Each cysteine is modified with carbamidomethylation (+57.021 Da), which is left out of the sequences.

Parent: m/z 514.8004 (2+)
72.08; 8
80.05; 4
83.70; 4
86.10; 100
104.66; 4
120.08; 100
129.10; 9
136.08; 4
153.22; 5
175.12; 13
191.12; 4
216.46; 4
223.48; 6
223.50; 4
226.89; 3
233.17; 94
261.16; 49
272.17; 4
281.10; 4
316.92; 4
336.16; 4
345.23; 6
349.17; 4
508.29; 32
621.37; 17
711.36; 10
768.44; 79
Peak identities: imm F (120.08); imm L/I (86.10); a2 (233.17); y6 (768.44); b2 (261.16); y4 (508.29); y5 (621.37); y1 (175.12); imm V (72.08); y3 (345.23); imm Y (136.08)
Leading candidate: LFFIYVAR (0.99)
Mods: none
Formula: C53H77N11O10
Error: +0.7 ppm
Cleavages seen: 5 of 7
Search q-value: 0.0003
Source protein: Uncharacterized protein (NVIE_0426, A0A060HN18)
Protein positions: 6-13
Residues the ladder does not order: L1-F2, V6-A7

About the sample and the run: The origin of the sample is Nitrososphaera viennensis EN76. Sample conditions: strain: EN76; material: cells; treatment: copper limitation (TETA chelator); time: 13 days; extract: TRIzol protein extract. Digestion protease: trypsin. Recorded on Q Exactive Plus. Where isotope peaks gave a fragment's charge, it was converted to its singly charged m/z.